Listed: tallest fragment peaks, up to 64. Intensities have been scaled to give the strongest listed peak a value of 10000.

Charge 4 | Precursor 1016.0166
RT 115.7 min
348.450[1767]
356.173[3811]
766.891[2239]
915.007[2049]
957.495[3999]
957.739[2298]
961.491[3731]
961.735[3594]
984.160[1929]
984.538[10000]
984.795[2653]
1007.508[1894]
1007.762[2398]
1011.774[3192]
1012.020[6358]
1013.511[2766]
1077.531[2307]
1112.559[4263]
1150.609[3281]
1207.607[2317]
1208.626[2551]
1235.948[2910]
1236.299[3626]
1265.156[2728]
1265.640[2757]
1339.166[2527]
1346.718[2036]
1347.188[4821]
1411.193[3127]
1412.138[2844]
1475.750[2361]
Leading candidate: FAHTNIESLVKEYDDNGEGITIFRPLHLANKFEDK - weak
Matched peaks: y15 2+ at 915.007, y21 2+ at 1207.607, y22 2+ at 1265.156, y24 2+ at 1411.193, y32 3+ at 1235.948, y33 4+ at 961.491, b3 at 356.173, b9 at 1013.511, b10 at 1112.559, b13 2+ at 766.891, parent-NH3 4+ at 1011.774, y33 4+ M+1 at 961.735, parent-NH3 4+ M+1 at 1012.020

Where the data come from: The sample material stems from Mus musculus. The proteins underwent trypsin digestion. Mass spectrometer: Orbitrap Exploris 480. Fragmentation method: HCD.